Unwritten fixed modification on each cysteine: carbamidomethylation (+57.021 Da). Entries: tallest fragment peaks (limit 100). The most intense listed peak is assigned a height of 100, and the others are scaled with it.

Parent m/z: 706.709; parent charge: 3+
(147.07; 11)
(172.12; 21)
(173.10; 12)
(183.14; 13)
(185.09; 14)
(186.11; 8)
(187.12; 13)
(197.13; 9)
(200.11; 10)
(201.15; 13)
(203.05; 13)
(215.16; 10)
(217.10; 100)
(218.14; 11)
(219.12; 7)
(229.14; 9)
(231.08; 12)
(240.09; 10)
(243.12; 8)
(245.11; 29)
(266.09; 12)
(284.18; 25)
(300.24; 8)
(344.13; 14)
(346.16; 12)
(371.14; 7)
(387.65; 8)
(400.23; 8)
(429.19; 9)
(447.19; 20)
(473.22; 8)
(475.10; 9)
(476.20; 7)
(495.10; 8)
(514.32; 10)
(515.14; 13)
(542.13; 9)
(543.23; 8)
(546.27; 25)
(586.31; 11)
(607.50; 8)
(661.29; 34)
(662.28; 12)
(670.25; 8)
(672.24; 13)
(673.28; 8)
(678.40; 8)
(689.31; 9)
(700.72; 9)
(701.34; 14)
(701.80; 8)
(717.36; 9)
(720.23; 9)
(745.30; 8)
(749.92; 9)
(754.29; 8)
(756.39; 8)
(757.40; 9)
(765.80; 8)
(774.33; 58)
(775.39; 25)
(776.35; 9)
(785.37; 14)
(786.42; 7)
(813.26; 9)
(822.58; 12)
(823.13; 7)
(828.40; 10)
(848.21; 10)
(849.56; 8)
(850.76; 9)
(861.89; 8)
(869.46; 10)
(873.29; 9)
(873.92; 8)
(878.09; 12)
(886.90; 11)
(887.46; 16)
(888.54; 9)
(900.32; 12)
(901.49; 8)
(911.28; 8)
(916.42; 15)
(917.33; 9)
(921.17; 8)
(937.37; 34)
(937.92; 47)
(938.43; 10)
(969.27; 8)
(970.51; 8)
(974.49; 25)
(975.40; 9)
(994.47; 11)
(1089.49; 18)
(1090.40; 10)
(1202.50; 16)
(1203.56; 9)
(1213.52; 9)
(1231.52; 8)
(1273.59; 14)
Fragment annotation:
* 147.07 = y1 +K
* 284.18 = y2 +H
* 447.19 = y3 +Y
* 546.27 = y4 +V
* 661.29 = y5 +D
* 774.33 = y6 +I
* 387.65 = y6^2
* 887.46 = y7 +I
* 974.49 = y8 +S
* 1089.49 = y9 +N[Deamidated]
* 1273.59 = y11 +AL
* 765.80 = y13^2 +EK
* 822.58 = y14^2 +L
* 886.90 = y15^2 +E
* 937.92 = y16^2 +T
* 994.47 = y17^2 +L
* 245.11 = b2 +ML
* 346.16 = b3 +T
* 475.10 = b4 +E
* 717.36 = b6 +LE
* 916.42 = b8 +KA
* 1231.52 = b11 +LN[Deamidated]S
* 266.09 = y2-H2O
* 429.19 = y3-H2O
* 756.39 = y6-H2O
* 869.46 = y7-H2O
* 828.40 = b7-NH3
* 1213.52 = b11-H2O
* 217.10 = a2
* 689.31 = a6
* 662.28 = y5 M+1
* 775.39 = y6 M+1
* 888.54 = y7 M+1
* 917.33 = b8 M+1
* 975.40 = y8 M+1
* 1090.40 = y9 M+1
Leading candidate: MLTELEKALN[Deamidated]SIIDVYHK, 95%
Modified residues: deamidation on N10
Chemical formula: C95H156N22O30S
Calculated monoisotopic mass: 2117.1078 Da
Matched intensity: 50%
Bond coverage: 17 of 17
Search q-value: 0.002
From protein: Protein S100-A8 (S100A8, P05109)
Taxon: Homo sapiens

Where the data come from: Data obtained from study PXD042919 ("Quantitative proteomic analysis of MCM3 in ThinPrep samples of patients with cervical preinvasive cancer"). Source organism: Homo sapiens. Experimental condition: material: cervical cytology cells (ThinPrep liquid-based sample); method: Orbitrap Fusion Lumos, DDA. Digestion was done with trypsin. Low-resolution MS/MS; allow 0.5 m/z on fragment masses.